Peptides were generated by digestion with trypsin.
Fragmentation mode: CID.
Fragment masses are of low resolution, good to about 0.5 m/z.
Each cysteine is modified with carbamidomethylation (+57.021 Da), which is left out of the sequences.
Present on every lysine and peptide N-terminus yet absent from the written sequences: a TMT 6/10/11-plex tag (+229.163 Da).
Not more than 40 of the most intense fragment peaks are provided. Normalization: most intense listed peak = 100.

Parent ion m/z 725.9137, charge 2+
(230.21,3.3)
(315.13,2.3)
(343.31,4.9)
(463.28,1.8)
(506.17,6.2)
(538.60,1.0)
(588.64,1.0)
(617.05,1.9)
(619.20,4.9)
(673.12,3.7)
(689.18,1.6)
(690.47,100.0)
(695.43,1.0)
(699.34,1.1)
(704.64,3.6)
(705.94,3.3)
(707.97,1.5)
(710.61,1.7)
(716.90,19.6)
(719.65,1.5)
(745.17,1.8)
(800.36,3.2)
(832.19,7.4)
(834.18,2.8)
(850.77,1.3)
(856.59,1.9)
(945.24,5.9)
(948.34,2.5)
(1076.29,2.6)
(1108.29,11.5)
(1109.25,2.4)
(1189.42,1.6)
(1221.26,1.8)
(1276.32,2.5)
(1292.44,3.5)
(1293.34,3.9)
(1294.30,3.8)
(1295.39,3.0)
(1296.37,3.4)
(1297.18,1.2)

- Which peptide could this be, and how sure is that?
  LYLSQNQISR
ID confidence: 99%

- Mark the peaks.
  832.19: y7 | 945.24: y8 | 1108.29: y9 | 506.17: b2 | 619.20: b3 | 705.94: b4 | 834.18: b5 | 948.34: b6 | 1076.29: b7 | 1189.42: b8 | 1276.32: b9 | 315.13: a1 | 716.90: prec-H2O++ | 1109.25: y9 isotope

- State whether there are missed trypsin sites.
  Zero missed sites.

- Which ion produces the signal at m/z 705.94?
  The peak at m/z 705.94 belongs to b4, i.e. the first 4 residues (LYLS), charge 1+.